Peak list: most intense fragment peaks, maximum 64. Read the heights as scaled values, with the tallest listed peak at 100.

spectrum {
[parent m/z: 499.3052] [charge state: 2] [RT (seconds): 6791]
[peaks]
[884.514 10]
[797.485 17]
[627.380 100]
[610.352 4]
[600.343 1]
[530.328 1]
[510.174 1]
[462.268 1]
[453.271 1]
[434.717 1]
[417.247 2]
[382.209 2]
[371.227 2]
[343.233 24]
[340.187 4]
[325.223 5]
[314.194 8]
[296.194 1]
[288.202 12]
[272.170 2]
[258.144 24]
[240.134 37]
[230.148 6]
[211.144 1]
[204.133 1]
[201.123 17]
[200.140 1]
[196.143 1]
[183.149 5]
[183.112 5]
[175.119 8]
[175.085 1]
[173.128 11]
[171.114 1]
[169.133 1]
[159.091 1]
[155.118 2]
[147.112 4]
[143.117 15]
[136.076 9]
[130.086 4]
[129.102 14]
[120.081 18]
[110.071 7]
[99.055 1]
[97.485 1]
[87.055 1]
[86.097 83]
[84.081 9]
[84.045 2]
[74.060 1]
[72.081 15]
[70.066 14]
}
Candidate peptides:
1. LSGIPIELR: secure, 99%
Mods: none
Calculated mass: 996.5968 Da
Error: -0.9 ppm
Backbone bonds with an ion: 8 of 8
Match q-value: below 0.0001
Protein match: Calcium permeable stress-gated cation channel 1 (CSC1, Q06538)
Annotated peaks:
mz,ion
70.07,immonium P
84.05,immonium E-H2O
86.10,immonium L/I
143.12,internal GI-CO
171.11,internal GI
173.13,a2+
175.12,y1+
183.11,b2-H2O+
183.15,internal IP-CO
201.12,b2+
211.14,internal IP
230.15,a3+
240.13,b3-H2O+
258.14,b3+
288.20,y2+
314.19,y5++
340.19,internal PIE
343.23,a4+
371.23,b4+
417.25,y3+
453.27,internal IPIE
530.33,y4+
610.35,y5-NH3+
627.38,y5+
797.49,y7+
884.51,y8+

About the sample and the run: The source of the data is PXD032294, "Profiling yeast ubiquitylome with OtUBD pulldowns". Origin (species): Saccharomyces cerevisiae. Experimental condition: material: whole cell lysate, affinity pulldown eluate; medium: YPD; time: mid-exponential phase. The sample was digested using trypsin. The experiment used Q Exactive as its mass spectrometer.